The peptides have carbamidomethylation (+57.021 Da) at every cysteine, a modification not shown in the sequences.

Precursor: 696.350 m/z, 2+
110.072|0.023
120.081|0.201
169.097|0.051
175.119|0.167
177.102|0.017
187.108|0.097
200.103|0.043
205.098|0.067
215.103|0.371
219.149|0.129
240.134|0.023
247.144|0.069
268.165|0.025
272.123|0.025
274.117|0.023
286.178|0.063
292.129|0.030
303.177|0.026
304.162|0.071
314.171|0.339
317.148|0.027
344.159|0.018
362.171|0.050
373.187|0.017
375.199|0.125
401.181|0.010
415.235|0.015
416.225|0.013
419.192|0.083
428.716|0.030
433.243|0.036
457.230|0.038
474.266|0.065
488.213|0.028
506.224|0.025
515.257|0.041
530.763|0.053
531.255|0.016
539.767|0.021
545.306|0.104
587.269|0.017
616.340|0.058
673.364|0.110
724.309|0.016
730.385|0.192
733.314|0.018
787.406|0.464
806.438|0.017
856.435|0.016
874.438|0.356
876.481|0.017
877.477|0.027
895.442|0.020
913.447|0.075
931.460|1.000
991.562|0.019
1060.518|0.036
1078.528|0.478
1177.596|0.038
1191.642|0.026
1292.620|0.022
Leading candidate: VDVFGSGGGAAVAER (prob. 99%)
Mods: none; Cleavages seen: 14 of 14; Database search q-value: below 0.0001; From protein: Iron-sulfur cluster carrier protein (FRAAL6085, Q0RCW5); Position in protein: 296-310; Neutral mass: 1390.685 Da
Fragment assignments: 175.119 is y1 | 304.162 is y2 | 375.199 is y3 | 474.266 is y4 | 545.306 is y5 | 616.340 is y6 | 673.364 is y7 | 730.385 is y8 | 787.406 is y9 | 874.438 is y10 | 931.460 is y11 | 1078.528 is y12 | 539.767 is y12 2+ | 1177.596 is y13 | 1292.620 is y14 | 215.103 is b2 | 314.171 is b3 | 856.435 is y10-H2O | 428.716 is y10-H2O 2+ | 913.447 is y11-H2O | 457.230 is y11-H2O 2+ | 1060.518 is y12-H2O | 530.763 is y12-H2O 2+ | 531.255 is y12-NH3 2+ | 187.108 is a2 | 286.178 is a3 | 177.102 is internal-FG-CO | 200.103 is internal-GAA | 205.098 is internal-FG | 219.149 is internal-VF-CO | 247.144 is internal-VF | 274.117 is internal-FGS-H2O | 292.129 is internal-FGS | 362.171 is internal-DVF | 419.192 is internal-DVFG | 120.081 is imm F

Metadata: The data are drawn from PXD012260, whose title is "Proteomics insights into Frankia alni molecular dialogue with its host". Species of origin: Frankia alni ACN14a. Conditions of this sample: strain: ACN14a. The digestion used trypsin. The instrument in this experiment was Q Exactive.